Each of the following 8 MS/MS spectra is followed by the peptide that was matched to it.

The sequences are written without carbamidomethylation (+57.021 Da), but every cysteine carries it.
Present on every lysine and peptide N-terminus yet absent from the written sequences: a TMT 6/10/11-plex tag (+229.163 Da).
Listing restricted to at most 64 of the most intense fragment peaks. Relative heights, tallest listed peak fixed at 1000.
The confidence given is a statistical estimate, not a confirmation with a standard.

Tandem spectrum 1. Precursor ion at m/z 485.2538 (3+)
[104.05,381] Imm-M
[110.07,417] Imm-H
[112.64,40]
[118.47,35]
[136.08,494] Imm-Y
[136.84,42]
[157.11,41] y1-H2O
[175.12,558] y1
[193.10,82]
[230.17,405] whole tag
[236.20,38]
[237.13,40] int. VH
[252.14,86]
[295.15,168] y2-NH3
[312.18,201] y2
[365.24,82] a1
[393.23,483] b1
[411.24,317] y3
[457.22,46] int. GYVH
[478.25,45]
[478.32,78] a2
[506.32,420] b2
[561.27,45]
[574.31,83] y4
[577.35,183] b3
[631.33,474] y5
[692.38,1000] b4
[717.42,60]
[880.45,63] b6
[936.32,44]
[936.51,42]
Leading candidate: YLADMGYVHR 0.99
Modified residues: only the fixed ones
Molecular formula: C63[13C]4H101N16[15N]O17S
Mass error: +0.6 ppm
Bonds covered: 9 of 9
Residues the ladder does not order: none

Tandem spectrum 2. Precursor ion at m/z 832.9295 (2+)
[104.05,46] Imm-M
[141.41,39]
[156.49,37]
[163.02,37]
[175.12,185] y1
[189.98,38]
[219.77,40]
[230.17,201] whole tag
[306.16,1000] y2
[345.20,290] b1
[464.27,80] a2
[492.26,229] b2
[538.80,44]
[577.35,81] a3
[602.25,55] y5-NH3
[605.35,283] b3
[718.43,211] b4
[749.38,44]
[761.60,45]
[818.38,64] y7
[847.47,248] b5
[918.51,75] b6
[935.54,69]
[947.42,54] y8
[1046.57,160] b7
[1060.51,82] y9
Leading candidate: DFLLEAQPTDMR 0.99
Modified residues: only the fixed ones
Molecular formula: C70[13C]4H118N17[15N]O23S
Mass error: +0.1 ppm
Bonds covered: 9 of 11
Residues the ladder does not order: P8-D10

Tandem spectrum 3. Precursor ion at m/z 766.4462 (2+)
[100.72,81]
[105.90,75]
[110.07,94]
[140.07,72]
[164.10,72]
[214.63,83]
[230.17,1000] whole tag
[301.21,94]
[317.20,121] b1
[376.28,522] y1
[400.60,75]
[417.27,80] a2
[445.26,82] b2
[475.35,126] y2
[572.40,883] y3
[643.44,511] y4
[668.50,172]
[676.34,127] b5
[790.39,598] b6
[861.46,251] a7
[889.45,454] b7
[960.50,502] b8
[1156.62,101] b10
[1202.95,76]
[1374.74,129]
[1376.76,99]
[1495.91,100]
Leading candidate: SQGSSNVAPVK 0.99
Modified residues: only the fixed ones
Molecular formula: C60[13C]8H116N16[15N]2O21
Mass error: +0.5 ppm
Bonds covered: 8 of 10
Residues the ladder does not order: G3-S5

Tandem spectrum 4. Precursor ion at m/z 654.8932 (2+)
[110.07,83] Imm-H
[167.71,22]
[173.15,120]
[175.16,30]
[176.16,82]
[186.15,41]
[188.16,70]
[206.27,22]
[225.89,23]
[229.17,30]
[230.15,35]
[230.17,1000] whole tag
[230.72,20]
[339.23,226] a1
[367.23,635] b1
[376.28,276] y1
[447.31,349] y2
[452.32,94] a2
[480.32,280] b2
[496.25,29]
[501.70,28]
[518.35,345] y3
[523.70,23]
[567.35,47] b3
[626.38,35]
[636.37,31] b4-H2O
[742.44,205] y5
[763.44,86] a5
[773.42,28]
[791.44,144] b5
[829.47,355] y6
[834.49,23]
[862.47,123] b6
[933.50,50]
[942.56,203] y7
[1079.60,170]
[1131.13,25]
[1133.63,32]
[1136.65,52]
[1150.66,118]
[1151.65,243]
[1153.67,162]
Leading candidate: HLSSHAAK 0.99
Modified residues: only the fixed ones
Molecular formula: C52[13C]8H99N15[15N]2O15
Mass error: +0.2 ppm
Bonds covered: 6 of 7
Residues the ladder does not order: S4-H5

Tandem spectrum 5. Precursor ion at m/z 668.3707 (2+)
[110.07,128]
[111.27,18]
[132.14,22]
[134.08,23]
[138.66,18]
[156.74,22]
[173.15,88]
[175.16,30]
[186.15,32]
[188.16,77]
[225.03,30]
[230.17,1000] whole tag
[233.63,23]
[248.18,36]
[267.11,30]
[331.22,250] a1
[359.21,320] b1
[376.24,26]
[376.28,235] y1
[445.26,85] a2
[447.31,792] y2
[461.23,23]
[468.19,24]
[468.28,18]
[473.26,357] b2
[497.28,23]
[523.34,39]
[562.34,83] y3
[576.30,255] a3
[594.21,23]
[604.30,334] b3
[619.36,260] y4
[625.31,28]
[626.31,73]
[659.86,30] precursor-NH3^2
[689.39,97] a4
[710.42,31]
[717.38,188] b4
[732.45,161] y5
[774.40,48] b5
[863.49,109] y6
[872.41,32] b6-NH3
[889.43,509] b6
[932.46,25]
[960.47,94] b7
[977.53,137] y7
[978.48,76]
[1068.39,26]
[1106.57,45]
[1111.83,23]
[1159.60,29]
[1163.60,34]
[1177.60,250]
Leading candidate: ENMLGDAK 0.99
Modified residues: only the fixed ones
Molecular formula: C51[13C]8H100N12[15N]2O18S
Mass error: -0.1 ppm
Bonds covered: 7 of 7
Residues the ladder does not order: none

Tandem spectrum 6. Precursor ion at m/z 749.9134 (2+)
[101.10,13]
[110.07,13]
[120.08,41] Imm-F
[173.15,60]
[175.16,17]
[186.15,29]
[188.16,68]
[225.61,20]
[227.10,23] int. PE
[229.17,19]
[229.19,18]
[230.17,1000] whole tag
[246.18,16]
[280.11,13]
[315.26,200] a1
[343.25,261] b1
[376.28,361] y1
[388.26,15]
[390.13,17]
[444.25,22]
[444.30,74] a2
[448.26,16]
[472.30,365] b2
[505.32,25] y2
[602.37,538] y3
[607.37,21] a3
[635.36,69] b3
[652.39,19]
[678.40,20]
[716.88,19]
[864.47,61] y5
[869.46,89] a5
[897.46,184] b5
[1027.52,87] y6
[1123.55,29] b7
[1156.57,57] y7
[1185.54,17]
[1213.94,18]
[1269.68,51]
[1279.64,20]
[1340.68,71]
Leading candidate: LEYDFPEK 0.99
Modified residues: only the fixed ones
Molecular formula: C65[13C]8H109N11[15N]2O20
Mass error: +0.1 ppm
Bonds covered: 6 of 7
Residues the ladder does not order: D4-F5

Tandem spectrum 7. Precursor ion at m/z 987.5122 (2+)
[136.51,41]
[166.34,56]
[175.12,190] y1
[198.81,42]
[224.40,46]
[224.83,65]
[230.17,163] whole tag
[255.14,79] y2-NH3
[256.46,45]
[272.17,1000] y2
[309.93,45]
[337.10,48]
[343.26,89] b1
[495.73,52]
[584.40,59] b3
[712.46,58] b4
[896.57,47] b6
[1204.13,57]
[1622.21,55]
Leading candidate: LLQQLAMTGSEEGDPR 0.90
Modified residues: only the fixed ones
Molecular formula: C80[13C]4H141N22[15N]O29S
Mass error: +0.4 ppm
Bonds covered: 6 of 15
Residues the ladder does not order: L2-Q3, L5-A6, M7-D14

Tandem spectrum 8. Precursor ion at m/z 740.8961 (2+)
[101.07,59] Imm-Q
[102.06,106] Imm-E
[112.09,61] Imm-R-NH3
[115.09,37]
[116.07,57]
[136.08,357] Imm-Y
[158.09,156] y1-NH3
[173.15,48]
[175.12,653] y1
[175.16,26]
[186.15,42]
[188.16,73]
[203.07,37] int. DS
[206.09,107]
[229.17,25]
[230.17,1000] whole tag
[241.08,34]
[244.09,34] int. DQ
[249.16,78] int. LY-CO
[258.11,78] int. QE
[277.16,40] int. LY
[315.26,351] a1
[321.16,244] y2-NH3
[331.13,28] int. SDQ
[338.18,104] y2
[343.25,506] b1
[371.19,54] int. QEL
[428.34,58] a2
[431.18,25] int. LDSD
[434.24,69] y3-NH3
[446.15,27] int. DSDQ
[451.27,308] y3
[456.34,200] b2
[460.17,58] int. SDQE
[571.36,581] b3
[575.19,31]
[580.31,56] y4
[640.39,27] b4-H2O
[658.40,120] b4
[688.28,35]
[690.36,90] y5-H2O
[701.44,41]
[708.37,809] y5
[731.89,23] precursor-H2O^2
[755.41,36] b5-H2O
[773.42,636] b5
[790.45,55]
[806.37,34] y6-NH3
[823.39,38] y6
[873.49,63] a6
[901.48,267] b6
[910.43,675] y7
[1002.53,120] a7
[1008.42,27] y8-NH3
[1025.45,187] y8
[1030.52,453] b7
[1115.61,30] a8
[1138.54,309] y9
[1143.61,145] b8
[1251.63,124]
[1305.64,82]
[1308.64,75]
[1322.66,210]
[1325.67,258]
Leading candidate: LLDSDQELYR 0.99
Modified residues: only the fixed ones
Molecular formula: C62[13C]4H106N15[15N]O22
Mass error: +0.3 ppm
Bonds covered: 9 of 9
Residues the ladder does not order: none

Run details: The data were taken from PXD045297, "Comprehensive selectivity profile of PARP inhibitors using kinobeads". Species: Homo sapiens. The digestion used trypsin.